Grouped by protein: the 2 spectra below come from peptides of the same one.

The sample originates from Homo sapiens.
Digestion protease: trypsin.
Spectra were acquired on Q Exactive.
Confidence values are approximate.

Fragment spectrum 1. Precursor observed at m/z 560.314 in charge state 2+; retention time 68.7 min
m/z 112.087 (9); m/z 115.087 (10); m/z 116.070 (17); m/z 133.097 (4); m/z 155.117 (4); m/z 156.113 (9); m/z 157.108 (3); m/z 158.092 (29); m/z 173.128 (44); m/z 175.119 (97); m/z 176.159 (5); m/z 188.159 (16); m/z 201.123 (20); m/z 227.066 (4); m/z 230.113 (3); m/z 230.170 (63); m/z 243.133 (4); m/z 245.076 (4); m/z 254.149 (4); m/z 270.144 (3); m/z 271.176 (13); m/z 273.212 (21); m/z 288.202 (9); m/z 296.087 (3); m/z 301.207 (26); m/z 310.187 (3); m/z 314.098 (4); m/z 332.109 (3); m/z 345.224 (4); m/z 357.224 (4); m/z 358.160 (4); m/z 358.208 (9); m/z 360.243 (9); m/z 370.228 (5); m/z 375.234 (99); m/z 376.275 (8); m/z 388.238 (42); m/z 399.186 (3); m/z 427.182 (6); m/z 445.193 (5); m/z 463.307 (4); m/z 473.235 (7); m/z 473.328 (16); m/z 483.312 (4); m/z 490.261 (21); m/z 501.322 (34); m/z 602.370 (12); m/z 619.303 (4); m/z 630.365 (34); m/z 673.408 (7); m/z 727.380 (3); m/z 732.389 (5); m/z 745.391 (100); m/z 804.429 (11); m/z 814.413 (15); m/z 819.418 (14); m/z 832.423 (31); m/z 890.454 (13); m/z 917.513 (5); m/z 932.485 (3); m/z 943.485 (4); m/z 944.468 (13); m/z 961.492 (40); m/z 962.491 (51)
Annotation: y1+ at 175.119; y2+ at 288.202; y3+ at 375.234; y4+ at 490.261; y5+ at 619.303; y6+ at 732.389; y7+ at 819.418; b1+ at 301.207; b2+ at 388.238; b3+ at 501.322; b4+ at 630.365; b5+ at 745.391; b6+ at 832.423; y1-H2O+ at 157.108; y1-NH3+ at 158.092; y2-NH3+ at 271.176; y3-H2O+ at 357.224; y3-NH3+ at 358.208; y4-NH3+ at 473.235; b2-H2O+ at 370.228; b3-H2O+ at 483.312; b5-H2O+ at 727.380; b6-H2O+ at 814.413; a1+ at 273.212; a2+ at 360.243; a3+ at 473.328; a4+ at 602.370; a6+ at 804.429; internal SL-CO at 173.128; internal SL at 201.123; internal EN(+0.98)-H2O at 227.066; internal LE at 243.133; internal EN(+0.98) at 245.076; internal EN(+0.98)S-H2O at 314.098; internal EN(+0.98)S at 332.109; internal LEN(+0.98) at 358.160; internal SLEN(+0.98) at 445.193; immonium R-NH3 at 112.087; whole tag at 230.170
Best match: (+229.16)-ASLEN(+0.98)SLR
P(correct): 0.99

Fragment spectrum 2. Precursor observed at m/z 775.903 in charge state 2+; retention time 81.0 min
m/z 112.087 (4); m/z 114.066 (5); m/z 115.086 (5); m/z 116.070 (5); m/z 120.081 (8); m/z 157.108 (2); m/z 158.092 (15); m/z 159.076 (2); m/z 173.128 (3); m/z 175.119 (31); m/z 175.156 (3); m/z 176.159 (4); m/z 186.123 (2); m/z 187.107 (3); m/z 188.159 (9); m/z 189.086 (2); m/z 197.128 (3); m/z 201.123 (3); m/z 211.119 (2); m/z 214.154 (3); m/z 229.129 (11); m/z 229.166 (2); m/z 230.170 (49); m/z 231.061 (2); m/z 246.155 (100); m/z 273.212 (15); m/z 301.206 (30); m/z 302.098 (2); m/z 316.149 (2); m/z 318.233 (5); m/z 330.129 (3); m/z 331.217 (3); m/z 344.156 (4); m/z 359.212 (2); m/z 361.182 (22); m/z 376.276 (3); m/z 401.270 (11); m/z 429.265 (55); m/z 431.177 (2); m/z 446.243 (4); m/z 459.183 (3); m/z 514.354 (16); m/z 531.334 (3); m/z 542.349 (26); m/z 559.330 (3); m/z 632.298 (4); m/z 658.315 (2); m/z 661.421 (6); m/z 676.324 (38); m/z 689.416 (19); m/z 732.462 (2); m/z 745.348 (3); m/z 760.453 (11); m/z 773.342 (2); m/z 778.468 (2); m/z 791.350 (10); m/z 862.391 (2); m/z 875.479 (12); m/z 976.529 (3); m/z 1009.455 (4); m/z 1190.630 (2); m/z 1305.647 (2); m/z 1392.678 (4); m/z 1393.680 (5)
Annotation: y1+ at 175.119; y2+ at 246.155; y3+ at 361.182; y6+ at 676.324; y7+ at 791.350; y8+ at 862.391; y9+ at 1009.455; b1+ at 301.206; b2+ at 429.265; b3+ at 542.349; b4+ at 689.416; b5+ at 760.453; b6+ at 875.479; b7+ at 976.529; b9+ at 1190.630; b10+ at 1305.647; y1-H2O+ at 157.108; y1-NH3+ at 158.092; y2-NH3+ at 229.129; y3-NH3+ at 344.156; y4-NH3+ at 459.183; y6-H2O+ at 658.315; y7-H2O+ at 773.342; a1+ at 273.212; a2+ at 401.270; a3+ at 514.354; a4+ at 661.421; a5+ at 732.462; internal TV-CO at 173.128; internal TV at 201.123; internal DN(+0.98) at 231.061; internal DN(+0.98)A at 302.098; internal N(+0.98)TV at 316.149; internal VDN(+0.98) at 330.129; internal N(+0.98)TVD at 431.177; immonium R-NH3 at 112.087; immonium F at 120.081; whole tag at 230.170
Best match: (+229.16)-AQIFAN(+0.98)TVDN(+0.98)AR
P(correct): 0.99

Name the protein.
Keratin, type I cytoskeletal 18 (KRT18, P05783).

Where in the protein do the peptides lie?
AQIFANTVDNAR (138-149), ASLENSLR (318-325).

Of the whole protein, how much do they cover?
Coverage by residue: 20 of 430 (5%).